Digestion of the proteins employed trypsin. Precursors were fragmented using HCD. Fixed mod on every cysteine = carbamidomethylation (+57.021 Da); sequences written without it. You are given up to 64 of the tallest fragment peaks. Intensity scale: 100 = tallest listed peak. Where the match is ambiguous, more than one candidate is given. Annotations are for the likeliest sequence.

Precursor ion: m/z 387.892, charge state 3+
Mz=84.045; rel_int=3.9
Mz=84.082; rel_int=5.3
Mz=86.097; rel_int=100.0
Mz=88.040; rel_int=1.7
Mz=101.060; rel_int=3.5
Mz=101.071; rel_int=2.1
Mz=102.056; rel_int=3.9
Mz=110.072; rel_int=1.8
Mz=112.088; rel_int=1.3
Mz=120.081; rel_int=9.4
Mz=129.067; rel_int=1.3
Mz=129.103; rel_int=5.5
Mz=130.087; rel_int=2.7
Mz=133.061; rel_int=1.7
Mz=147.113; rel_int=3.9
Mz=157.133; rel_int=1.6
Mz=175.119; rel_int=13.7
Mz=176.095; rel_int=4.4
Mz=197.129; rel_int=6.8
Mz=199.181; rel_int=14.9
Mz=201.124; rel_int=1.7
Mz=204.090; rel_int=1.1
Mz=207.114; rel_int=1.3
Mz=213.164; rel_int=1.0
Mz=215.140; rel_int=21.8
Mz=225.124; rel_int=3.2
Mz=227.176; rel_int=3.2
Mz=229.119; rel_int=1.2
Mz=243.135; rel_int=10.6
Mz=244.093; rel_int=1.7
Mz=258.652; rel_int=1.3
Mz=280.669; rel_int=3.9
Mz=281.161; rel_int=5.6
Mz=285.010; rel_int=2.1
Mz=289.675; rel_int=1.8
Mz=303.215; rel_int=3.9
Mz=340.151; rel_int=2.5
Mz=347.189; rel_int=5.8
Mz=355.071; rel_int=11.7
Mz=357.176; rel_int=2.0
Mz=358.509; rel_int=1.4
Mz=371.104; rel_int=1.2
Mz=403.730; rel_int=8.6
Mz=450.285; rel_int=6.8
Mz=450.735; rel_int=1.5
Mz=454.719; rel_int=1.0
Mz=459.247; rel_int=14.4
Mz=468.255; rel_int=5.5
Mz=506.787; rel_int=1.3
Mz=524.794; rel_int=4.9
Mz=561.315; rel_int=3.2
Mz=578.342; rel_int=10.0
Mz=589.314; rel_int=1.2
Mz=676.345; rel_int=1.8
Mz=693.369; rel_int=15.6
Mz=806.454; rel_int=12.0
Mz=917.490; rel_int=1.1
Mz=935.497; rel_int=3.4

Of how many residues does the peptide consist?
The peptide has 10 residues.

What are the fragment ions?
147.113 = y(1); 693.369 = y(6); 347.189 = y(6)++; 806.454 = y(7); 403.730 = y(7)++; 935.497 = y(8); 468.255 = y(8)++; 524.794 = y(9)++; 227.176 = b(2); 129.103 = y(1)-H2O; 130.087 = y(1)-NH3; 676.345 = y(6)-NH3; 917.490 = y(8)-H2O; 459.247 = y(8)-H2O++; 199.181 = a(2); 201.124 = internal-SL; 215.140 = internal-IE-CO; 225.124 = internal-IE-H2O; 243.135 = internal-IE; 84.045 = immonium E-H2O; 84.082 = immonium K-NH3; 86.097 = immonium L/I; 101.071 = immonium Q; 102.056 = immonium E

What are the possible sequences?
IIEIQSMSLK
Estimated confidence: good

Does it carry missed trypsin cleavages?
Missed sites: 0.

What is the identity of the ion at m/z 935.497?
m/z 935.497 is due to y(8), that is, the last 8 residues (EIQSMSLK), charge 1+.

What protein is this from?
Histone deacetylase 9 (HDAC9, Q9UKV0), residues 1000 to 1009.